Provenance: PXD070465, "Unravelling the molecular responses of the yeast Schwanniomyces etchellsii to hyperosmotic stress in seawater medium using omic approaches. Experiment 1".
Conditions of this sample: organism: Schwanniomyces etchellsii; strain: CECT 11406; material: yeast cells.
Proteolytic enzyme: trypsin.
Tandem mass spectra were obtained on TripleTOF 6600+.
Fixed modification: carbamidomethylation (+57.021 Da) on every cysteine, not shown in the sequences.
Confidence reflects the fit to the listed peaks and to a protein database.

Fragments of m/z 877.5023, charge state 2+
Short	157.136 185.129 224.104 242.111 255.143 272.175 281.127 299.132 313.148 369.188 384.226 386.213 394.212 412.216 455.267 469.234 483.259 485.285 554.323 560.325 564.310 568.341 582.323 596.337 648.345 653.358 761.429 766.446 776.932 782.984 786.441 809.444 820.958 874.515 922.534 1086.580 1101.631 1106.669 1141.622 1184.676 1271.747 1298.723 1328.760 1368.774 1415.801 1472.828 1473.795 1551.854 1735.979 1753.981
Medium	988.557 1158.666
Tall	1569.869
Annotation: 272.175 y2 +PR, 386.213 y3 +N, 485.285 y4 +V, 648.345 y5 +Y, 761.429 y6 +I, 874.515 y7 +L, 988.557 y8 +N, 1101.631 y9 +I, 1158.666 y10 +G, 1271.747 y11 +I, 1328.760 y12 +G, 1415.801 y13 +S, 1472.828 y14 +G, 1569.869 y15 +P, 820.958 y16++ +A, 185.129 b2 +IA, 483.259 b6, 596.337 b7 +I, 653.358 b8 +G, 766.446 b9 +I, 1106.669 b12 +NLI, 1368.774 b14 +YV, 255.143 y2-NH3, 369.188 y3-NH3, 1141.622 y10-NH3, 1551.854 y15-H2O, 776.932 y15-NH3++, 157.136 a2, 224.104 int. PGS-H2O, 242.111 int. PGS, 313.148 int. APGS, 412.216 int. PGSGI
First choice: IAPGSGIGINLIYVNPR, probability 99%
Modifications: none; Elemental formula: C80H132N22O22; Monoisotopic mass: 1752.9887 Da; Bond coverage: 15 of 16